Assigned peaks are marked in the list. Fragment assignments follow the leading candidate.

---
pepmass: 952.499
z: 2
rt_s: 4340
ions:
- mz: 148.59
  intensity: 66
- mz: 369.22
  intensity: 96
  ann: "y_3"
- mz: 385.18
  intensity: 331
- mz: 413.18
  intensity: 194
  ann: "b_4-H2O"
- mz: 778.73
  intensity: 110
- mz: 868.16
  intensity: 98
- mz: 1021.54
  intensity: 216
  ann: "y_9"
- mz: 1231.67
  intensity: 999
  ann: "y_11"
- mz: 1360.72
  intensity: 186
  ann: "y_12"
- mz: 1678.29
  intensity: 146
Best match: EPGFLEPLPADQIQPPR
Est. probability: 90%
Mods: none | Monoisotopic mass: 1902.9840 Da | Matched intensity: 69% | Observed mass: 1902.983 Da | Order not fixed by the main ion series: E1-L5, P7-L8, P9-Q14, P15-R17

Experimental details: Origin (species): Paramecium tetraurelia. Peptides were generated by digestion with trypsin. Tandem mass spectra were obtained on timsTOF Pro 2.